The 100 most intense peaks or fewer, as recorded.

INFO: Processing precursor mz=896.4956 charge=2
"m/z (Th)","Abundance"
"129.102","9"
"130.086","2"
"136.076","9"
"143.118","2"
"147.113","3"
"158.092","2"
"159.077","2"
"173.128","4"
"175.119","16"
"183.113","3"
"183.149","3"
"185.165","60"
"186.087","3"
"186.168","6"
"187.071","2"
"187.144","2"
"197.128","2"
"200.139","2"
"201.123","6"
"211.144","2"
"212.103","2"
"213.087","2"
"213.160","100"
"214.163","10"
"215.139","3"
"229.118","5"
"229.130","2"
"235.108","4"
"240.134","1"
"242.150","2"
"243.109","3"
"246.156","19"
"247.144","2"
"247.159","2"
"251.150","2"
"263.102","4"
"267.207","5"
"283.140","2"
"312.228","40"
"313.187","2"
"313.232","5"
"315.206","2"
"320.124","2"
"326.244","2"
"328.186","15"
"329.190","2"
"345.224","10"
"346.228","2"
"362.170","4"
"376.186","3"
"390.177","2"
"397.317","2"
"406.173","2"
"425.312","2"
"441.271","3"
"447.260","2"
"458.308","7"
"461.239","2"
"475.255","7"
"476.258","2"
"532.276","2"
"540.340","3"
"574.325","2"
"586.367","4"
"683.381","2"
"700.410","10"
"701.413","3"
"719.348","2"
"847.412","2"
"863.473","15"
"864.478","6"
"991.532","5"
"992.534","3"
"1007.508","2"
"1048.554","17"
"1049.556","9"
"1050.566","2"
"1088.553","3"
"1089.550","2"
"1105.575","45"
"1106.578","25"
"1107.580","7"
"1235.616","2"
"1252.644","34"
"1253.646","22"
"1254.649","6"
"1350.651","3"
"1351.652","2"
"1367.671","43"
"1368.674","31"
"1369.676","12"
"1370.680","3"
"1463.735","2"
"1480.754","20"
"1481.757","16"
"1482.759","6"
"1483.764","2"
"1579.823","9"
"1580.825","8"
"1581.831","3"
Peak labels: y1 (175.119) | y2 (246.156) | y3 (345.224) | y4 (458.308) | y5 (586.367) | y6 (700.410) | y7 (863.473) | y8 (991.532) | y9 (1048.554) | y10 (1105.575) | y11 (1252.644) | y12 (1367.671) | y13 (1480.754) | y14 (1579.823) | b2 (213.160) | b3 (312.228) | b4 (425.312) | b5 (540.340) | y1-17 (158.092) | y2-17 (229.130) | y6-17 (683.381) | y10-17 (1088.553) | y11-17 (1235.616) | y12-17 (1350.651) | y13-17 (1463.735) | a2 (185.165) | a4 (397.317) | GQ internal (186.087) | ID-28 internal (201.123) | ID internal (229.118) | DF-28 internal (235.108) | QL internal (242.150) | NQ internal (243.109) | DF internal (263.102) | DFG internal (320.124) | IVI internal (326.244) | VID internal (328.186) | IDF internal (376.186) | FGGQ internal (390.177) | QYN internal (406.173) | IVID internal (441.271) | VIDF internal (475.255) | Imm-Y (136.076) | a2 isotope (186.168) | b2 isotope (214.163) | y2 isotope (247.159) | b3 isotope (313.232) | VID internal isotope (329.190) | y3 isotope (346.228) | VIDF internal isotope (476.258) | y6 isotope (701.413) | y7 isotope (864.478) | y8 isotope (992.534) | y9 isotope (1049.556) | y9 2nd isotope (1050.566) | y10-17 isotope (1089.550) | y10 isotope (1106.578) | y10 2nd isotope (1107.580) | y11 isotope (1253.646) | y11 2nd isotope (1254.649) | y12-17 isotope (1351.652) | y12 isotope (1368.674) | y12 2nd isotope (1369.676) | y12 3rd isotope (1370.680) | y13 isotope (1481.757) | y13 2nd isotope (1482.759) | y13 3rd isotope (1483.764) | y14 isotope (1580.825) | y14 2nd isotope (1581.831)
First choice: VIVIDFGGQYNQLVAR, firm
Mass error: +4.9 ppm
Matched intensity: 91%
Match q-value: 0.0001
From protein: GMP synthase [glutamine-hydrolyzing] (guaA, C7G557)
Protein's organism: Roseburia intestinalis
Residues the ladder does not order: V1-I2

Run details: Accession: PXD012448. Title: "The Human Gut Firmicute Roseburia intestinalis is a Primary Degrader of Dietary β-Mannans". In terms of species, the sample is from Roseburia intestinalis L1-82. The protein sample was treated with trypsin for digestion. Spectra were acquired by HCD fragmentation; the instrument was Q Exactive.